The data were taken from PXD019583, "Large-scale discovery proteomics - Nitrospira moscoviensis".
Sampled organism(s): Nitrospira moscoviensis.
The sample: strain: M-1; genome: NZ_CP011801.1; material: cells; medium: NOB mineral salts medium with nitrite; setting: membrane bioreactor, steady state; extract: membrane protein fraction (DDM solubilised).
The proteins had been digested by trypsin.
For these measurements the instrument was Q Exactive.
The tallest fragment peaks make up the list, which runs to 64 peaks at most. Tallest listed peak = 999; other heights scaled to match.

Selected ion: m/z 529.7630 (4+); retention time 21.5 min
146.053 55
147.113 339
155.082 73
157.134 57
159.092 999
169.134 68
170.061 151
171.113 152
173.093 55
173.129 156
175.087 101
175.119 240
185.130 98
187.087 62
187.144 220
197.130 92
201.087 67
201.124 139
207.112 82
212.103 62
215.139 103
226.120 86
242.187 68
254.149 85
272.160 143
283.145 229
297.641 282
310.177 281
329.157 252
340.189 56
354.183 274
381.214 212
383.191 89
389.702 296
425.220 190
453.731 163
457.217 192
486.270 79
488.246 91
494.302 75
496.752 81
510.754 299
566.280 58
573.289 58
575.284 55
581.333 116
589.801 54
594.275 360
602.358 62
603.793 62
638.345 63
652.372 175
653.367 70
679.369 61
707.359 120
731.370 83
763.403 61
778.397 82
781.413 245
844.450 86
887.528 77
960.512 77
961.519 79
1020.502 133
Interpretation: RGDQHLAAGNWEEASLAYK - 0.99
Modified residues: none
Formula: C92H138N28O30
Error: +4.5 ppm
Matched intensity: 67%
Backbone bonds with an ion: 16 of 18
Organism: Nitrospira moscoviensis
Observed mass: 2115.023 Da
Residues whose order the peaks leave open: R1-D3
Marked peaks: 159.09 -> W immonium; 594.28 -> b5; 147.11 -> y1; 510.75 -> b10(2+); 389.70 -> b7(2+); 297.64 -> b5(2+); 310.18 -> y2; 354.18 -> b6(2+); 329.16 -> b3; 781.41 -> y7; 381.21 -> y3; 457.22 -> b4; 425.22 -> b8(2+); 652.37 -> y6; 453.73 -> b9(2+); 173.13 -> internal SL-CO; 272.16 -> internal ASL; 201.12 -> internal SL; 1020.50 -> b10; 707.36 -> b6; 581.33 -> y5; 185.13 -> internal LA; 254.15 -> internal ASL-H2O; 778.40 -> b7; 494.30 -> y4; 201.09 -> internal EA; 603.79 -> b11(2+); 763.40 -> y7-H2O; 679.37 -> a6; 566.28 -> a5; 157.13 -> internal LA-CO; 173.09 -> internal EA-CO